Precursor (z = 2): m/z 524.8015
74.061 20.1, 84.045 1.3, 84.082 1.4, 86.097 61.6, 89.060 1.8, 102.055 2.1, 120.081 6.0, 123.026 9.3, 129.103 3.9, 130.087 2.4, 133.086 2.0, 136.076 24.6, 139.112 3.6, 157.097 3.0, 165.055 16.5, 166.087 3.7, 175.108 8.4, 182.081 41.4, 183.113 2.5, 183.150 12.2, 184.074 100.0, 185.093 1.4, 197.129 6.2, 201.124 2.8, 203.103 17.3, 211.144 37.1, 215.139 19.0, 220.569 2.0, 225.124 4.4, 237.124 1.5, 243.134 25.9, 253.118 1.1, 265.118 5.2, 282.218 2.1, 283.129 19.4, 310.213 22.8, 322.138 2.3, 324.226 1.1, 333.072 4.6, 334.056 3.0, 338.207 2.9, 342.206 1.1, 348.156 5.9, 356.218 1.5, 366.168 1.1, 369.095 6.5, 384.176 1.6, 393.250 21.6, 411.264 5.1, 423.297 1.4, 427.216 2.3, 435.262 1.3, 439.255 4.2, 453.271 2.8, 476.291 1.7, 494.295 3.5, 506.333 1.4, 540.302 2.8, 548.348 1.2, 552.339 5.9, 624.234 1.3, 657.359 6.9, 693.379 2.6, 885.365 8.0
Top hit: ELIPLVTTY
Match probability: 99%
Other candidates: none in contention
Modified residues: none; Theoretical neutral mass: 1047.5852 Da; Precursor mass error: +3.1 ppm; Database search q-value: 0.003; Protein's organism: Homo sapiens; Order not shown by the fragments: E1-L2, L5-V6
Assignments: 74.061: immonium T | 84.045: immonium E-H2O | 86.097: immonium L/I | 102.055: a1 | 136.076: immonium Y | 182.081: y1 | 215.139: a2 | 225.124: b2-H2O | 243.134: b2 | 265.118: y2-H2O | 283.129: y2 | 310.213: int PLV | 324.226: int LIP | 338.207: b3-H2O | 356.218: b3 | 366.168: y3-H2O | 384.176: y3 | 411.264: int PLVT | 423.297: int IPLV | 435.262: b4-H2O | 453.271: b4 | 548.348: b5-H2O | 693.379: y6

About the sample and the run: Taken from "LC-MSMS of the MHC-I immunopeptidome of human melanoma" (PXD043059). Species of origin: Homo sapiens. Conditions of this sample: extract: MHC class I immunoprecipitated peptides. No protease step here; the peptides were measured undigested. These spectra were measured on orbitrap.